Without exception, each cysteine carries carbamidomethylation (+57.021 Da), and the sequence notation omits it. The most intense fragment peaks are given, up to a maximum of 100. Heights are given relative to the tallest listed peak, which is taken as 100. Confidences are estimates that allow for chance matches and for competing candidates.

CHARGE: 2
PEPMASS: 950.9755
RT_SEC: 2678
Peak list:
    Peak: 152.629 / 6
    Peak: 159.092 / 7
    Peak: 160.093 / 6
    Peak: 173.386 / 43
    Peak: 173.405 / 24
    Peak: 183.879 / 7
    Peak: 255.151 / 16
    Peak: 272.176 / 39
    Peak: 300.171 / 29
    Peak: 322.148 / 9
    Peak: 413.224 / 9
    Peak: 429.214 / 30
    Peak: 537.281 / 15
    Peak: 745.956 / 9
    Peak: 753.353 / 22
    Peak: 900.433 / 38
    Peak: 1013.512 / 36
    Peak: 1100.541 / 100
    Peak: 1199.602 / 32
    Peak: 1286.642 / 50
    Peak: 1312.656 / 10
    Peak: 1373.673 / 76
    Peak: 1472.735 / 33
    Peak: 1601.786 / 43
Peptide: WLEVSSVSLFTDYQAR
Conf.: near certain, 99%
Competing matches: n/a
PTMs: none
Bond coverage: 10 of 15
Protein: Serine--tRNA ligase (serS, A0A0D8FR43)
Residues whose order the peaks leave open: W1-L2, T11-D12, Y13-R16
Fragment matches: imm(W) at 159.092 | a2 at 272.176 | b2 at 300.171 | b3 at 429.214 | y4 at 537.281 | y6 at 753.353 | y7 at 900.433 | y8 at 1013.512 | y9 at 1100.541 | y10 at 1199.602 | y11 at 1286.642 | y12 at 1373.673 | y13 at 1472.735 | y14 at 1601.786

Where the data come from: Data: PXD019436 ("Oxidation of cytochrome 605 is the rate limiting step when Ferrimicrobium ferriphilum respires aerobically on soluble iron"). Sample: Ferrimicrobium acidiphilum DSM 19497. The study asks which respiratory proteins let the acidophilic actinobacterium Ferrimicrobium acidiphilum oxidise extracellular ferrous iron, combining in situ absorbance kinetics on intact cells with genomic and proteomic analysis. For the proteome, a single cell pellet was digested and fractionated offline into 12 fractions, each analysed by LC-MS/MS. Proteolytic enzyme: trypsin. Fragmentation was carried out by HCD, with Orbitrap Fusion as the instrument.